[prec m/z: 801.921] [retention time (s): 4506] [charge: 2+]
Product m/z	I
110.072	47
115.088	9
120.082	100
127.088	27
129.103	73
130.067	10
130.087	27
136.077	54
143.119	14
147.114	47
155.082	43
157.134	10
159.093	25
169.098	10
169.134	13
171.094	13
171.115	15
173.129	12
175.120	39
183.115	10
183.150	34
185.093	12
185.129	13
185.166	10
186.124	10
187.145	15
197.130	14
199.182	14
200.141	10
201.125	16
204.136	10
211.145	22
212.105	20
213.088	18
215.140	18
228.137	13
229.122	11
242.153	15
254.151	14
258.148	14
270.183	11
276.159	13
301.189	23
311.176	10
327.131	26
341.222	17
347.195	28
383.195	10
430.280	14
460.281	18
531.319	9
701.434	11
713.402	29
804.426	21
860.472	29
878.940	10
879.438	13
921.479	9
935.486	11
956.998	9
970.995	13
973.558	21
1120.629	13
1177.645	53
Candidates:
* DPNVGFLFPADAIAR [99%]
PTMs: none; Formula: C74H111N19O21; Calculated mass: 1601.8202 Da; Share of listed intensity explained: 28%; Cleavages seen: 9 of 14; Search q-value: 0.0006; Measured neutral mass: 1601.827 Da; Termini: one end was not made by the enzyme; Order not fixed by the main ion series: D1-P2, P9-D11, A12-A14
Peak labels: 120.082 = imm(F) | 175.120 = y(1) | 185.093 = a(2) | 213.088 = b(2) | 311.176 = internal-PNV | 327.131 = b(3) | 430.280 = y(4) | 713.402 = y(7) | 860.472 = y(8) | 973.558 = y(9) | 1120.629 = y(10) | 1177.645 = y(11)

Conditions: Protease for the digest: trypsin. Acquired with HCD fragmentation.